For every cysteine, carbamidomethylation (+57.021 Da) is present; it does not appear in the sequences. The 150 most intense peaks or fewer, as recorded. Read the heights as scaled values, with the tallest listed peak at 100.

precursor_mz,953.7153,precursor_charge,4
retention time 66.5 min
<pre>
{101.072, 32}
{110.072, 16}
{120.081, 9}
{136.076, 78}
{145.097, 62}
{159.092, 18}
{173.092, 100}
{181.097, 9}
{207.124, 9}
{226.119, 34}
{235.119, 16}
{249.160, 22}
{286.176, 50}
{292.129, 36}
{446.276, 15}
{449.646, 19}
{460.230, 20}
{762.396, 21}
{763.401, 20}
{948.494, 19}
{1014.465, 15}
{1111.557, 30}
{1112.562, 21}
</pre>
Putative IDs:
#1 TAIYQPQPHPQPAPYGHCVTDSGVVYSVGMQWLK [60%]
#2 none of these [40%]
Observed mass: 3810.832 Da
Peaks accounted for: 446.28 is y3 +WLK, 762.40 is y6 +GMQ, 948.49 is y8 +SV, 1111.56 is y9 +Y, 173.09 is b2 +TA, 286.18 is b3 +I, 145.10 is a2, 207.12 is int PH-CO, 226.12 is int QP, 235.12 is int PH, 292.13 is int YQ, 460.23 is int PQPH, 101.07 is Imm-Q, 110.07 is Imm-H, 136.08 is Imm-Y, 159.09 is Imm-W, 763.40 is y6 M+1, 1112.56 is y9 M+1

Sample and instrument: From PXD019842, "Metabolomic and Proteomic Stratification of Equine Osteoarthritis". The sample analysed here came from Equus caballus. The sample: material: synovial fluid; extract: ProteoMiner depleted. Proteolysis: trypsin. Mass spectrometer: Q Exactive.